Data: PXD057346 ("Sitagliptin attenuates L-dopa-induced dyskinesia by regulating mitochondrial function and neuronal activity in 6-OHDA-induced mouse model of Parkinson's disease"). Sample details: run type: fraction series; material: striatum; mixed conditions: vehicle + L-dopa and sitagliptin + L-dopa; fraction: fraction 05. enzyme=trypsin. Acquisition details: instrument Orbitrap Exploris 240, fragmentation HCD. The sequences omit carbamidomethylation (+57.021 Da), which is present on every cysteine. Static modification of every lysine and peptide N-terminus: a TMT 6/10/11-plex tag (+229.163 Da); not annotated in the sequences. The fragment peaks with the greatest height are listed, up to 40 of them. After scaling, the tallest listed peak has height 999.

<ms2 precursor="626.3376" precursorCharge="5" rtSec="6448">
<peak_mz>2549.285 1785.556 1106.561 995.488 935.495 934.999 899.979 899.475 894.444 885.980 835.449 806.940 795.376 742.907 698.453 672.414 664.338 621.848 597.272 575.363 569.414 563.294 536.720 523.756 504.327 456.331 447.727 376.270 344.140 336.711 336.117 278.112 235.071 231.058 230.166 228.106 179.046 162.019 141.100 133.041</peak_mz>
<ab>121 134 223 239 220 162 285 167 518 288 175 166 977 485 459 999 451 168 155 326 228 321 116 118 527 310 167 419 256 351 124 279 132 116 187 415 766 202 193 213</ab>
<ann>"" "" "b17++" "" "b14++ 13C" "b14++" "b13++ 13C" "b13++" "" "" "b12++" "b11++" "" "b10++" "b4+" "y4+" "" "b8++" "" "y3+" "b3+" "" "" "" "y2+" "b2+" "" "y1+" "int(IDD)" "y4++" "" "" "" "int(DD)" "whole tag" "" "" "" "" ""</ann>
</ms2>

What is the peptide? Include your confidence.
LLIEMEQRLEQGQAIDDLMPAQK - confident